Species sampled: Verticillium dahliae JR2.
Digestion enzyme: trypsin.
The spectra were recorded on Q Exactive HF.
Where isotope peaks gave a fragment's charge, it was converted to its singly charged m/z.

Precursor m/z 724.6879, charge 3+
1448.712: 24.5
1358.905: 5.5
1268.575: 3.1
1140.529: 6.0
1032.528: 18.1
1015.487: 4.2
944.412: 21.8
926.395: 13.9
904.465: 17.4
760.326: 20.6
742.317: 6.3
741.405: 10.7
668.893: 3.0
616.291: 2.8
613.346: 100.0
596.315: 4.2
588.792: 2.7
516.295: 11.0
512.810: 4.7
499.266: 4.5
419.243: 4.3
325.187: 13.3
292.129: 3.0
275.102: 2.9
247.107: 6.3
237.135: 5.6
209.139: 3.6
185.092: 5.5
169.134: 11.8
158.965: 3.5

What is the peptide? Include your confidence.
HVSEYGSPSPVQYQPPPFR
Estimated probability: 99%
Other contenders: none found

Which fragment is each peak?
185.092,internal-SP
209.139,a(2)
237.135,b(2)
292.129,internal-QY
325.187,internal-PVQ
419.243,y(3)
499.266,y(4)-NH3
516.295,y(4)
596.315,y(5)-NH3
613.346,y(5)
741.405,y(6)
742.317,b(7)-H2O
760.326,b(7)
904.465,y(7)
926.395,b(9)-H2O
944.412,b(9)
1032.528,y(8)
1140.529,b(11)

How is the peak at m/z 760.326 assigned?
The peak at m/z 760.326 is b(7): the first 7 residues (HVSEYGS), charge 1+.

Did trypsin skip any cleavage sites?
No missed sites.

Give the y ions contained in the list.
y3, y4, y5, y6, y7 and y8.